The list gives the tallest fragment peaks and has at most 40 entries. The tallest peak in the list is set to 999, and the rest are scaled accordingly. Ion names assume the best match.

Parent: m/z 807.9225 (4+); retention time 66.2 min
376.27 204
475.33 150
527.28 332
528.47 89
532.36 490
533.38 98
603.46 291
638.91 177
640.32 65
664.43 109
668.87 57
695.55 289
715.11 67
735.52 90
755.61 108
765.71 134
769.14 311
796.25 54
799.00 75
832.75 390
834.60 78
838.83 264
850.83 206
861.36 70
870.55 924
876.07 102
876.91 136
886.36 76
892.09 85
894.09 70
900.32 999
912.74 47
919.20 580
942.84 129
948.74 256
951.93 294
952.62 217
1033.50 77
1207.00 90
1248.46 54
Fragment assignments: 376.27 [y1 +K(tmt)], 475.33 [y2 +V], 532.36 [y3 +G], 603.46 [y4 +A], 664.43 [y10++], 715.11 [y11++ +T], 765.71 [y12++ +T], 850.83 [b14++], 951.93 [b16++ +TT], 1207.00 [b20++], 892.09 [b15-H2O++], 533.38 [y3 isotope]
Leading candidate: (tmt)-APQVTESIESSELVTTC(cam)QAETLAGVK(tmt) with a sodium ion in place of a proton (+21.982 Da); the site is not settled (low)

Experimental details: The sample was taken from Homo sapiens. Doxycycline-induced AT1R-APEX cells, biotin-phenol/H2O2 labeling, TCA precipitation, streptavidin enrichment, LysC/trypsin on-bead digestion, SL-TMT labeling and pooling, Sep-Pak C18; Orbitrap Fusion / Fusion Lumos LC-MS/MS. The sample: material: cells (streptavidin-enriched proximity-labeled proteins); genotype: doxycycline-inducible AT1R-APEX overexpression; extract: biotin-streptavidin enrichment; method: TMT multiplexed labeling, Orbitrap. Proteins were proteolysed with trypsin. The experiment used CID for fragmentation. Fragment m/z values are accurate only to about 0.5.